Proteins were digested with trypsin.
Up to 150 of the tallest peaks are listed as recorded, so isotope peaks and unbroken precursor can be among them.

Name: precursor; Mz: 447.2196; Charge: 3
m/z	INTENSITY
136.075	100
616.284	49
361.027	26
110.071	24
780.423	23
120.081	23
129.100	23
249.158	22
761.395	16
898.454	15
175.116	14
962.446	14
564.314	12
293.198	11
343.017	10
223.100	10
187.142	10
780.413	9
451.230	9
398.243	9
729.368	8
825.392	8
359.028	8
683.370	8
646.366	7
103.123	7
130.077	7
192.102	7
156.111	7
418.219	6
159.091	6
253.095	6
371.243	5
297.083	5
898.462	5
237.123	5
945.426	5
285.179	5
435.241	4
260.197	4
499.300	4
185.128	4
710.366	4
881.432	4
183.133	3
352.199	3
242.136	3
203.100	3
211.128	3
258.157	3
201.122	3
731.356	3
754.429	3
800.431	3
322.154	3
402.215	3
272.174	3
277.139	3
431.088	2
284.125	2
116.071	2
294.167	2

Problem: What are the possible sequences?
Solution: YTLHDFQIM(+15.99)R (98%)

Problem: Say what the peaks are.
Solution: 110.071 -> immonium H, 120.081 -> immonium F, 136.075 -> immonium Y, 175.116 -> y1, 237.123 -> a2, 258.157 -> y2-CH4SO, 322.154 -> y2, 352.199 -> int TLH, 371.243 -> y3-CH4SO, 418.219 -> y3-NH3, 435.241 -> y3, 499.300 -> y4-CH4SO, 646.366 -> y5-CH4SO, 710.366 -> y5, 761.395 -> y6-CH4SO, 825.392 -> y6, 898.454 -> y7-CH4SO, 945.426 -> y7-NH3, 962.446 -> y7

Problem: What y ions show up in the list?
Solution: y1, y2, y3, y5, y6 and y7.